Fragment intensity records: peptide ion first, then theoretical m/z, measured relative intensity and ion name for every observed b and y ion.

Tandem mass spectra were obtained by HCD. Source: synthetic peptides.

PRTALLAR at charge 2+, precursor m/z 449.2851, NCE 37
m=175.119 h=1000 "y1"; m=213.627 h=17 "b4++"; m=246.156 h=66 "y2"; m=254.161 h=238 "b2"; m=270.169 h=20 "b5++"; m=326.711 h=19 "b6++"; m=355.209 h=20 "b3"; m=359.240 h=100 "y3";
m=400.759 h=174 "y7++"; m=426.246 h=102 "b4"; m=472.324 h=104 "y4"; m=539.330 h=428 "b5"; m=543.361 h=218 "y5"; m=644.409 h=745 "y6"; m=652.414 h=350 "b6"; m=723.451 h=171 "b7"

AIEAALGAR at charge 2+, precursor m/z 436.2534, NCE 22
m=175.119 h=17 "y1"; m=185.128 h=460 "b2"; m=208.634 h=9 "y4++"; m=244.153 h=21 "y5++"; m=246.156 h=22 "y2"; m=303.178 h=293 "y3"; m=314.171 h=134 "b3"; m=344.193 h=52 "y7++";
m=385.208 h=78 "b4"; m=400.735 h=42 "y8++"; m=416.262 h=182 "y4"; m=456.245 h=82 "b5"; m=487.299 h=245 "y5"; m=558.336 h=395 "y6"; m=569.329 h=29 "b6"; m=626.351 h=8 "b7";
m=687.378 h=1000 "y7"; m=800.462 h=5 "y8"

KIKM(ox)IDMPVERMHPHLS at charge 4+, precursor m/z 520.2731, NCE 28
m=106.050 h=238 "y1"; m=110.071 h=107 "Imm-H"; m=219.134 h=164 "y2"; m=242.186 h=56 "b2"; m=259.162 h=23 "b4++"; m=315.704 h=28 "b5++"; m=356.193 h=40 "y3"; m=370.281 h=23 "b3";
m=373.217 h=255 "b6++"; m=401.541 h=260 "y10+++"; m=438.738 h=134 "b7++"; m=445.222 h=63 "y11+++"; m=453.246 h=214 "y4"; m=453.249 h=214 "b11+++"; m=487.264 h=154 "b8++"; m=542.616 h=86 "b13+++";
m=553.282 h=60 "y9++"; m=601.320 h=66 "b10++"; m=601.809 h=1000 "y10++"; m=612.969 h=133 "y15+++"; m=620.653 h=275 "b15+++"; m=650.663 h=189 "y16+++"; m=658.348 h=84 "b16+++"; m=667.329 h=276 "y11++";
m=724.842 h=148 "y12++"; m=745.428 h=70 "b6"; m=781.384 h=80 "y13++"; m=813.420 h=52 "b13++"; m=854.902 h=60 "y14++"; m=876.468 h=31 "b7"

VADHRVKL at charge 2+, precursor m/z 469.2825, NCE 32
m=132.102 h=75 "y1"; m=171.113 h=282 "b2"; m=260.197 h=159 "y2"; m=286.140 h=77 "b3"; m=290.154 h=41 "b5++"; m=326.716 h=595 "y5++"; m=339.688 h=22 "b6++"; m=359.265 h=29 "y3";
m=384.230 h=361 "y6++"; m=403.735 h=446 "b7++"; m=419.748 h=822 "y7++"; m=423.199 h=27 "b4"; m=515.366 h=209 "y4"; m=579.300 h=195 "b5"; m=652.425 h=1000 "y5"; m=678.368 h=97 "b6";
m=767.452 h=638 "y6"; m=806.463 h=54 "b7"; m=838.489 h=425 "y7"